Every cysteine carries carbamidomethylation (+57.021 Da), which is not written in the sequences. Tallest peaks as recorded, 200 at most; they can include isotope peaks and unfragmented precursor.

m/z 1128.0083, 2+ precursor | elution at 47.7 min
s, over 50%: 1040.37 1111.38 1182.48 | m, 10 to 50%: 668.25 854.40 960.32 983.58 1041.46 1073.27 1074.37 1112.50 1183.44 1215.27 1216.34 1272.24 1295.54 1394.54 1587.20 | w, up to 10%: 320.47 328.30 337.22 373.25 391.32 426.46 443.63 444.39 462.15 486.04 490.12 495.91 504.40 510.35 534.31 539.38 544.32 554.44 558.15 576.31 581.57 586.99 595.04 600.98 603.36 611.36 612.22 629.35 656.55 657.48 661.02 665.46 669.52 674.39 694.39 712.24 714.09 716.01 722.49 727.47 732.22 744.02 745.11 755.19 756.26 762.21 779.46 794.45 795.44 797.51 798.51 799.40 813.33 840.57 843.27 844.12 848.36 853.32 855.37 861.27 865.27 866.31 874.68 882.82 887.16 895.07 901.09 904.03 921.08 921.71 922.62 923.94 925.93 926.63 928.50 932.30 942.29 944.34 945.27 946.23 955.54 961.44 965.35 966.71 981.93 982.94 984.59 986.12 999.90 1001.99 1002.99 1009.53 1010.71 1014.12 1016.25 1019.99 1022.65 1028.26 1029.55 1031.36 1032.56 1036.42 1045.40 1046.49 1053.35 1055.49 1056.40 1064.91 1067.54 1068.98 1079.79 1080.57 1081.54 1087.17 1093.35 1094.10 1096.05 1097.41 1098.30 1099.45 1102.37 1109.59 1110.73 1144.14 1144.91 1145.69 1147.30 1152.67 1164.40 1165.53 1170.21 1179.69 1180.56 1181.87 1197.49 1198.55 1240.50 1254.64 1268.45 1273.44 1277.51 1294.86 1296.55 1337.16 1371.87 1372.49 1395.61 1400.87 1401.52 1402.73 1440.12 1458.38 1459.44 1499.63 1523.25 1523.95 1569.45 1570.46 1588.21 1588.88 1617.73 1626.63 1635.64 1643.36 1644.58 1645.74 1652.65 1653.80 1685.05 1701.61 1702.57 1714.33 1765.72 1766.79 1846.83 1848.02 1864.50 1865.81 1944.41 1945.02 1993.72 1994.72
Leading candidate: AGM[Oxidation]DVLEEVLAAGEGEGGYEDK
Reliability: 99%
Calculated mass: 2253.9947 Da
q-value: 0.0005
Neutral mass: 2254.002 Da
Order not fixed by the main ion series: A1-V5, Y19-E20, D21-K22
Interpreted peaks:
1040.37  y10
1111.38  y11
1182.48  y12
1215.27  b12
1073.27  b10
1295.54  y13
854.40  y8
960.32  b9
1216.34  b12 iso1
1112.50  y11 iso1
1183.44  y12 iso1
668.25  y6
1041.46  y10 iso1
983.58  y9
1394.54  y14
1272.24  b13
1074.37  b10 iso1
1401.52  b14
1864.50  b19 or y18
942.29  b9-H2O
1296.55  y13 iso1
1197.49  b12-H2O
1652.65  y16
861.27  b8
1701.61  b18
1993.72  b20
1458.38  b15
843.27  b8-H2O
1765.72  y17
855.37  y8 iso1
1093.35  y11-H2O
1055.49  b10-H2O
1198.55  b12-H2O iso1
714.09  b7-H2O
1395.61  y14 iso1
1644.58  b17
1164.40  y12-H2O
965.35  y9-H2O
1045.40  a10
1653.80  y16 iso1
1702.57  b18 iso1
603.36  b6
961.44  b9 iso1
844.12  b8-H2O iso1
984.59  y9 iso1
1459.44  b15 iso1
1766.79  y17 iso1
1165.53  y12-H2O iso1
1994.72  b20 iso1
1056.40  b10-H2O iso1
1645.74  b17 iso1

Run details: Species listed for the study: Acetobacterium wieringae and Anaerotignum neopropionicum DSM 3847. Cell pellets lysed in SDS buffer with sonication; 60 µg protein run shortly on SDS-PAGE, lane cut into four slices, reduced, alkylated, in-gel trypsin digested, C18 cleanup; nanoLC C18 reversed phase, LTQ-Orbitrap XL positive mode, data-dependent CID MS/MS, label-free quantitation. Sample conditions: strain: Acetobacterium wieringae strain JM + Anaerotignum neopropionicum DSM 3847; material: cell pellet; treatment: carbon monoxide with 20 mM acetate; medium: basal medium with 1 mM formate, 0.1 g/L yeast extract, 20 mM acetate, CO/N2/CO2 (50:30:20) headspace; time: day 15; extract: SDS lysate, in-gel trypsin digest; fraction: gel slice 3. The protease used was trypsin. Fragmentation technique: CID. Fragment tolerance: 0.5 m/z.